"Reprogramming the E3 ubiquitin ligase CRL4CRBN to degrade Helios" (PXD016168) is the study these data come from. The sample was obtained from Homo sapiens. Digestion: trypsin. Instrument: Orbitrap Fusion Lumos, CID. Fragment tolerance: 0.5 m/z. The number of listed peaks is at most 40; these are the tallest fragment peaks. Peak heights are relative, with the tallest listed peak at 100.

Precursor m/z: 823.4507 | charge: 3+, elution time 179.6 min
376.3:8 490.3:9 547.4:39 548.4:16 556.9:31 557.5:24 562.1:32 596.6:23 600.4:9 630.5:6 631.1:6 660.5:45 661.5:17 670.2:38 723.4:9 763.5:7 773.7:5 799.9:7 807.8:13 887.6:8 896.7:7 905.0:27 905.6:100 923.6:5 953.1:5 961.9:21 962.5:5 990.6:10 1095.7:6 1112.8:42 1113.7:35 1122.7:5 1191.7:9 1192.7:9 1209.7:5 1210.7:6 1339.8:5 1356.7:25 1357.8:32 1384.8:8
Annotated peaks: 376.3 y1, 490.3 y2, 547.4 y3, 660.5 y4, 887.6 y6, 1112.8 y9, 556.9 y9^2, 630.5 y10^2, 600.4 b4, 763.5 b5, 923.6 b6, 1122.7 b8, 562.1 b8^2, 1209.7 b9, 1356.7 b10, 905.0 b15^2, 961.9 b16^2, 1095.7 y9-17, 1191.7 b9-18, 596.6 b9-18^2, 1339.8 b10-17, 670.2 b10-18^2, 548.4 y3 isotope, 661.5 y4 isotope, 1113.7 y9 isotope
Peptide: (+229.16)-LGTVYC(+57.02)QASFPGANIIGNK(+229.16) - 99%
Calculated mass: 2467.3299 Da
Precursor error: +0.1 ppm
Explained intensity: 66%
Bonds covered: 11 of 18
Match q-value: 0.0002
Protein: Glucocorticoid receptor (NR3C1, P04150)
Species: Homo sapiens
Precursor neutral mass: 2467.330 Da
Residues whose order the peaks leave open: L1-V4, Q7-A8, P11-A13, N14-I15